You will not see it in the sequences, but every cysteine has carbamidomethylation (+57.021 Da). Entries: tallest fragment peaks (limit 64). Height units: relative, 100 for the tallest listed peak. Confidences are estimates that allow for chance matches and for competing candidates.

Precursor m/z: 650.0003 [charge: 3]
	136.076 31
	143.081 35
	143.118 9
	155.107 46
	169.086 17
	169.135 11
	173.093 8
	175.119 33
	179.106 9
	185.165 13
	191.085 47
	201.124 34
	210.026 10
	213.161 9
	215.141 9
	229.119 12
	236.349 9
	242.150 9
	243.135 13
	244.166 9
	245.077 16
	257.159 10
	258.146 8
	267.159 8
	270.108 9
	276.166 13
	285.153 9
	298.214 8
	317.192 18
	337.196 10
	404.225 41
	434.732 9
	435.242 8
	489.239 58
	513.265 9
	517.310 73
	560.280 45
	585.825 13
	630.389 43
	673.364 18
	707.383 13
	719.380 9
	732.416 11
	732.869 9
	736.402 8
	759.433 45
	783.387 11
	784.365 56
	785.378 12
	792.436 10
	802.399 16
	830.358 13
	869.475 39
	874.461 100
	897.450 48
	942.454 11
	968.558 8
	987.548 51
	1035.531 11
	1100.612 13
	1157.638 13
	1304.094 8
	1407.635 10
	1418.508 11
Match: SMGEGTINGLLDELLQTR isolated at M+1, 90%
Molecular formula: C81H139N23O30S
Order not fixed by the main ion series: S1-N8
Interpreted peaks: 874.461 y7, 517.310 y4, 987.548 y8, 191.085 a2, 759.433 y6, 630.389 y5, 404.225 y3, 175.119 y1, 276.166 y2, 1157.638 y10, 1100.612 y9, 285.153 internal-ING

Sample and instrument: Sample organism: Homo sapiens. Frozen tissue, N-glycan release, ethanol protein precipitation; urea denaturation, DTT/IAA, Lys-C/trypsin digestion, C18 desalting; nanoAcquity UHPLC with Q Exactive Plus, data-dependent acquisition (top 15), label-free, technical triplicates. Sample details: material: lung tissue; clinical group: lung adenocarcinoma tumor; method: nanoLC-MS/MS, Q Exactive Plus, data-dependent, label-free. Fragmentation: HCD.